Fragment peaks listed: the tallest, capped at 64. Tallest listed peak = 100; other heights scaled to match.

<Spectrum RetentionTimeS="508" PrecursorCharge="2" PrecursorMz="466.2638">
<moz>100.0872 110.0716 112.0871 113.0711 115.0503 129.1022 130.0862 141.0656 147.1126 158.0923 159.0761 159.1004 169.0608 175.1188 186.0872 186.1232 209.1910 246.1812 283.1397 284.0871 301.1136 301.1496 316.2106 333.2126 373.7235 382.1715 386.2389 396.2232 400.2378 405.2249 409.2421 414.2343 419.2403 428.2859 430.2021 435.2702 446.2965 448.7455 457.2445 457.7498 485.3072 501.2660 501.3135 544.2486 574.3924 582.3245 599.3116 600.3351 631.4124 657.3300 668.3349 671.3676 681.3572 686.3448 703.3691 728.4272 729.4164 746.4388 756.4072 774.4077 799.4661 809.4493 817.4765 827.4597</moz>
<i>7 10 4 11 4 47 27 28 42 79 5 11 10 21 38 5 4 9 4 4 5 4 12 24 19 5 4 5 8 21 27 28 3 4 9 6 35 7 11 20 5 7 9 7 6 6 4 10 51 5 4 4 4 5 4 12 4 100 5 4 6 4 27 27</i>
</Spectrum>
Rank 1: NADGKLSVK (99%)
Formula: C39H70N12O14; Calculated mass: 930.5134 Da; Error: -0.4 ppm; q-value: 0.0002; Protein match: Costars family protein ABRACL (ABRACL, Q9P1F3); Species: Homo sapiens; Measured neutral mass: 930.513 Da
Fragment annotation:
m/z 129.1022: y1-H2O
m/z 130.0862: y1-NH3
m/z 147.1126: y1
m/z 158.0923: a2
m/z 169.0608: b2-NH3
m/z 186.0872: b2
m/z 186.1232: GK internal
m/z 246.1812: y2
m/z 284.0871: b3-NH3
m/z 301.1136: b3
m/z 301.1496: DGK internal
m/z 316.2106: y6^2
m/z 333.2126: y3
m/z 373.7235: y7^2
m/z 386.2389: GKLS internal
m/z 400.2378: y8-H2O^2
m/z 409.2421: y8^2
m/z 414.2343: DGKL internal
m/z 428.2859: y4-H2O
m/z 446.2965: y4
m/z 457.7498: precursor-NH3^2
m/z 574.3924: y5
m/z 599.3116: b6
m/z 631.4124: y6
m/z 668.3349: b7-H2O
m/z 686.3448: b7
m/z 728.4272: y7-H2O
m/z 729.4164: y7-NH3
m/z 746.4388: y7
m/z 799.4661: y8-H2O
m/z 817.4765: y8

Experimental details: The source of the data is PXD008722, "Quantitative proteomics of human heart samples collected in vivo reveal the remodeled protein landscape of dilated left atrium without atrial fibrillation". Taxon: Homo sapiens. Experimental condition: material: right atrium biopsy; clinical group: mitral valve regurgitation; fraction: 1. Protein digestion was performed with trypsin. MS2 spectra: HCD, acquired on Q Exactive.